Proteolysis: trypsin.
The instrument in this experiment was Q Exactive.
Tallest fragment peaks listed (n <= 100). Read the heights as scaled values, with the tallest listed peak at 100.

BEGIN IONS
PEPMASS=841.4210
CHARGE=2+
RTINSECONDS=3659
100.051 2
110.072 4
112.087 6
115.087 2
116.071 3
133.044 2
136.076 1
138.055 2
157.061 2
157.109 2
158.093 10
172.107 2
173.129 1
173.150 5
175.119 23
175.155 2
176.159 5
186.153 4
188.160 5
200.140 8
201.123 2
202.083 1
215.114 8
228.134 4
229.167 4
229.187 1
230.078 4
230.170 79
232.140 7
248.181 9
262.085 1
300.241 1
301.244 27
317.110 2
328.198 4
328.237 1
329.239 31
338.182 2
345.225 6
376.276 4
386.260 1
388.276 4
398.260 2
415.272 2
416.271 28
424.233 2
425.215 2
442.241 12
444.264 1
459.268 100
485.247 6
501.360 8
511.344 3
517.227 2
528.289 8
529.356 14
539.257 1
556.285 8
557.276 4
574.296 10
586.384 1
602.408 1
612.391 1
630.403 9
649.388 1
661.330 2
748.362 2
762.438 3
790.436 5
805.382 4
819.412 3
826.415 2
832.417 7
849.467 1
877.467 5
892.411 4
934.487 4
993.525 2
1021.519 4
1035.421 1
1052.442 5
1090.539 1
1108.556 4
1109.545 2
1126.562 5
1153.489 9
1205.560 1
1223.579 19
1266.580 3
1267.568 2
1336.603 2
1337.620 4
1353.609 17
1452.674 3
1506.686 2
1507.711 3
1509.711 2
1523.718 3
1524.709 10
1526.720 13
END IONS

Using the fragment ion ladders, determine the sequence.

The precursor ion at m/z 841.4210 carries charge 2+, so its neutral mass is 1680.827 Da.

For the y series, read from the C-terminus and start from water plus a proton (19.018):
y1 175.119: +156.101 = R
y2 232.140: +57.021 = G
y3 345.225: +113.085 = L/I
y4 459.268: +114.043 = N
y5 574.296: +115.028 = tentatively D
y6 661.330: +87.034 = S
y7 748.362: +87.032 = S
y8 805.382: +57.020 = G
y9 892.411: +87.029 = S
y10 1052.442: +160.031 = C(+57.02)
y11 1153.489: +101.047 = T
y12 1266.580: +113.091 = L/I
y13 1353.609: +87.029 = S
How far from the last y ion to MH+? 328.23 = V with the terminal +229.16

The b ions, taken from the N-terminus, build up from a proton (1.007):
b1 329.239: +328.232 = V with the terminal +229.16
b2 416.271: +87.032 = S
b3 529.356: +113.085 = L/I
b4 630.403: +101.047 = T
b5 790.436: +160.033 = C(+57.02)
b6 877.467: +87.031 = S
b7 934.487: +57.020 = G
b8 1021.519: +87.032 = S
b9 1108.556: +87.037 = S
b10 1223.579: +115.023 = tentatively D
b11 1337.620: +114.041 = N
From the last b ion to the whole peptide (MH+ - H2O): 326.20 = a gap of unknown composition

Together the steps give (tmt)-VSLTC(cam)SGSS{115.023}NLGR, with each open stretch written as its mass. L is written for L/I.

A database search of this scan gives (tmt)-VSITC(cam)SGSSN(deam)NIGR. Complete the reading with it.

115.023 = N(deam) (calculated 115.027)
The peptide's calculated mass is 1680.830 Da.

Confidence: 99%
Fragment annotation:
ion	m/z
imm. R-NH3	112.09
imm. C(cam)	133.04
y1-H2O+	157.11
y1-NH3+	158.09
internal SI-CO	173.13
y1+	175.12
internal NI-CO	200.14
internal SI	201.12
internal N(deam)N-CO	202.08
y2-NH3+	215.11
internal NI	228.13
internal N(deam)N	230.08
tag ion	230.17
y2+	232.14
internal TC(cam)	262.09
a1+	301.24
internal SN(deam)N	317.11
y3-NH3+	328.20
b1+	329.24
y3+	345.23
a2+	388.28
b2-H2O+	398.26
b2+	416.27
y4-NH3+	442.24
y4+	459.27
a3+	501.36
b3-H2O+	511.34
b3+	529.36
y5+	574.30
a4+	602.41
b4-H2O+	612.39
b4+	630.40
y6+	661.33
y7+	748.36
a5+	762.44
b5+	790.44
y8+	805.38
precursor-H2O++	832.42
a6+	849.47
b6+	877.47
y9+	892.41
b7+	934.49
a8+	993.53
b8+	1021.52
y10-NH3+	1035.42
y10+	1052.44
b9-H2O+	1090.54
b9+	1108.56
y11+	1153.49
b10-H2O+	1205.56
b10+	1223.58
y12+	1266.58
b11+	1337.62
y13+	1353.61